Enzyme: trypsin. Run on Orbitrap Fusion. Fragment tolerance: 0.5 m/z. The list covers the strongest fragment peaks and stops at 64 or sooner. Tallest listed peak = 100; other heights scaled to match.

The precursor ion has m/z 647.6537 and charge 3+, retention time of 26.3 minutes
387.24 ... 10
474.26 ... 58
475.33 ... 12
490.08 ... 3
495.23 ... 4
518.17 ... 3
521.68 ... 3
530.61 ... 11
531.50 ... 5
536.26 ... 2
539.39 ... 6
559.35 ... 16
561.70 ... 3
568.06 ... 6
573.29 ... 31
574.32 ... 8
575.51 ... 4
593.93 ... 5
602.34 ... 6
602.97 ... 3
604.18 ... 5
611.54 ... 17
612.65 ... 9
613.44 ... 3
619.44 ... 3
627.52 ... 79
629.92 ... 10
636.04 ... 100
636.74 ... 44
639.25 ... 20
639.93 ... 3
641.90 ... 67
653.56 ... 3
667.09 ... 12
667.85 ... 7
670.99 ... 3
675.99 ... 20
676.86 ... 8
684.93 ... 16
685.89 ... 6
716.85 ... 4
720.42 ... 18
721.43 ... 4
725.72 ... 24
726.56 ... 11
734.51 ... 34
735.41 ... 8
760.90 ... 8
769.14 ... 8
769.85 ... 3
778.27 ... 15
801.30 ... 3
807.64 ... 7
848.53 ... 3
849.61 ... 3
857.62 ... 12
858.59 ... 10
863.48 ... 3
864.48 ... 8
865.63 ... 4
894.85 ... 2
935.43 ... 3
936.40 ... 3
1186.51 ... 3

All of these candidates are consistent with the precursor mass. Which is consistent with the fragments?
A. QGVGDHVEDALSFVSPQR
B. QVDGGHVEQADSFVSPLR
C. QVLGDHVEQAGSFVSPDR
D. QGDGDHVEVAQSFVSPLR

C, i.e. QVLGDHVEQAGSFVSPDR. How many b and y ions match? 2 for A, 6 for B, 15 for C and 4 for D.

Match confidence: 0.99
Labelled peaks: 387.24 [y3], 474.26 [y4], 475.33 [y4 M+1], 539.39 [b10++], 573.29 [y5], 574.32 [y5 M+1], 611.54 [b12++], 641.90 [prec-H2O+++], 675.99 [b13-H2O++], 684.93 [b13++], 720.42 [y6], 721.43 [y6 M+1], 734.51 [b14++], 778.27 [b15++], 857.62 [y16++], 864.48 [y8], 865.63 [y8 M+1], 935.43 [y9]